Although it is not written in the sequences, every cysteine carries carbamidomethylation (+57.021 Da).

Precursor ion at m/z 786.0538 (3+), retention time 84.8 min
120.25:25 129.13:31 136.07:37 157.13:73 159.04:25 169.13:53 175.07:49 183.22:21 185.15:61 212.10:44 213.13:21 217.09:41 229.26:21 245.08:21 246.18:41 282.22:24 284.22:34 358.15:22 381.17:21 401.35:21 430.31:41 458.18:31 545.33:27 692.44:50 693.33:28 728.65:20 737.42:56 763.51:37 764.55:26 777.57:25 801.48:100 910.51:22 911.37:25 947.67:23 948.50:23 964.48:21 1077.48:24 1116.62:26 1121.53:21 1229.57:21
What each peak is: y1 +R 175.07 | y2 +A 246.18 | y4 +LA 430.31 | y5 +D 545.33 | y6 +F 692.44 | y7 +A 763.51 | y8 +F 910.51 | y10 +PN 1121.53 | b2 +AL 185.15 | b10 1077.48 | a2 or y1-H2O 157.13 | F immonium 120.25 | W immonium 159.04 | y6 iso1 693.33
Sequence: ALAENPHAWSSAPNFAFDLAAR
Probability correct: 99%
Mods: none | Molecular formula: C107H154N30O31 | Monoisotopic mass: 2355.1396 Da | Explained intensity: 39% | Backbone bonds with an ion: 10 of 21 | Protein: Acyl-CoA synthase (fadD28, Q2M5K3)

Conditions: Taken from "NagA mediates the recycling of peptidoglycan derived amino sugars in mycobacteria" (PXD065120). Sample organism: Mycolicibacterium smegmatis. Conditions of this sample: material: whole cells; medium: Middlebrook 7H9; time: mid-exponential phase (OD600 0.8); genotype: wild type. Enzyme: trypsin. Acquisition instrument: Orbitrap Fusion. MS2 resolution: low (0.5 m/z tolerance).